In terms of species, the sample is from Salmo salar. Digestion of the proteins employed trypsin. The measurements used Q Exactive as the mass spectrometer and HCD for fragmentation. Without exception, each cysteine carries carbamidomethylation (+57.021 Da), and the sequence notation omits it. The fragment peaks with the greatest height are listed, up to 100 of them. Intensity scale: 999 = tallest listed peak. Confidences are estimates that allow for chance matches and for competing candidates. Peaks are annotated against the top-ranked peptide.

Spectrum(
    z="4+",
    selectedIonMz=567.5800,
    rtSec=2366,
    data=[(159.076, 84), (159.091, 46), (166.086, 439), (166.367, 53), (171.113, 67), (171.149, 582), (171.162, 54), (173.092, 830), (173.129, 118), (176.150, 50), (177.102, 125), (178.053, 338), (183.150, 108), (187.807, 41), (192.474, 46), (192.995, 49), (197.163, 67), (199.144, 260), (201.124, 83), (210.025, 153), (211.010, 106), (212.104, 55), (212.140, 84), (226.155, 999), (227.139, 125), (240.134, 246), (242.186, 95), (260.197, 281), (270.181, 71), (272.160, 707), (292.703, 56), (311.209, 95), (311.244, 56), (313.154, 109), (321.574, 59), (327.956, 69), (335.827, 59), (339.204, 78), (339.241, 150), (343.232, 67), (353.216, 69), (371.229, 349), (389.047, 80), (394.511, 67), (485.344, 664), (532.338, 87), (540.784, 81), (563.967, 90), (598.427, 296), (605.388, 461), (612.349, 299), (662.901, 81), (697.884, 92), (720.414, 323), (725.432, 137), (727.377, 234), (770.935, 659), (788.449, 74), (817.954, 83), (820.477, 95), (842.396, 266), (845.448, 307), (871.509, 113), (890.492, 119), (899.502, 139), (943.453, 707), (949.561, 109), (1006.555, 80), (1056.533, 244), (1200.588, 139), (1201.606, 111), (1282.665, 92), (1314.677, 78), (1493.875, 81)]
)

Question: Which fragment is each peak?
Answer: 173.092 b2 | 242.186 y2-H2O | 260.197 y2 | 270.181 internal-AVV | 272.160 b3 | 339.241 internal-IPK | 343.232 a4 | 353.216 b4-H2O | 371.229 b4 | 485.344 y4 | 598.427 y5 | 605.388 y10²⁺ | 662.901 y11²⁺ | 720.414 y12²⁺ | 770.935 y13²⁺ | 820.477 y14²⁺ | 899.502 y16²⁺

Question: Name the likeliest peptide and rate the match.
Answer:
* TAVVVGTVTDDVRIQDIPKLK, firm

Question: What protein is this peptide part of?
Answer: 60S ribosomal protein L18 isoform X2 (LOC106577306, A0ABM3D9F4), residues 105 to 125 (shared; other genes: 3).

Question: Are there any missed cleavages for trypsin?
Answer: Number missed: 2, directly after R13 and K19.

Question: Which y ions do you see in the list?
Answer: y2, y4, y5, y10, y11, y12, y13, y14 and y16.

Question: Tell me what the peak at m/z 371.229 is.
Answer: m/z: 371.229 | Ion: b4 | Description: the first 4 residues (TAVV), charge 1+